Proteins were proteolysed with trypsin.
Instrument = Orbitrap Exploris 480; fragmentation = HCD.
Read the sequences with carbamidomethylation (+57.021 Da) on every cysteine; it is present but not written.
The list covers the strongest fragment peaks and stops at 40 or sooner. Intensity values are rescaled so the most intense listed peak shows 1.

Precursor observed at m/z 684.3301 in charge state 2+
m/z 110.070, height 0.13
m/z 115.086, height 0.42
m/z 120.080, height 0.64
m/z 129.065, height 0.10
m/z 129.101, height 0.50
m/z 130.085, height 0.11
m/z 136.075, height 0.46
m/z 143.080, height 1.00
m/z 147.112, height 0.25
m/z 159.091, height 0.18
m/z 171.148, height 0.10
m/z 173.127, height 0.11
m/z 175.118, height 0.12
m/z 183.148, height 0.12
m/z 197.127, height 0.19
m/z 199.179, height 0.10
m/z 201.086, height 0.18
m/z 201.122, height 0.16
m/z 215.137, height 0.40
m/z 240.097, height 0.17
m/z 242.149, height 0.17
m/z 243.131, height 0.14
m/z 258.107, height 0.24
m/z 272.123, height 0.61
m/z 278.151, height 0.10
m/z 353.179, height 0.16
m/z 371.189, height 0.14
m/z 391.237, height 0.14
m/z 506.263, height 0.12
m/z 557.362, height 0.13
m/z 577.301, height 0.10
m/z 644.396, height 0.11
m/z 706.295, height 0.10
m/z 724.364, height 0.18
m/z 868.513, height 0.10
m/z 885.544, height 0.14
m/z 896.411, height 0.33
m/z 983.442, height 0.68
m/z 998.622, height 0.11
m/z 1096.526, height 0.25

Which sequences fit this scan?
* AAELSGDFADLMK	0.99

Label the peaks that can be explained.
115.086 [a2]; 120.080 [immonium F]; 129.101 [y1-H2O]; 130.085 [y1-NH3]; 143.080 [b2]; 147.112 [y1]; 173.127 [internal LS-CO]; 201.086 [internal AE]; 201.122 [internal LS]; 215.137 [internal EL-CO]; 243.131 [internal EL]; 272.123 [b3]; 278.151 [y2]; 391.237 [y3]; 506.263 [y4]; 577.301 [y5]; 724.364 [y6]; 896.411 [y8]; 983.442 [y9]; 1096.526 [y10]

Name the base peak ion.
The peak at m/z 143.080 belongs to b2, i.e. the first 2 residues (AA), charge 1+.

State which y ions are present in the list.
y1, y2, y3, y4, y5, y6, y8, y9 and y10.

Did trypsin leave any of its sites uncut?
No, none.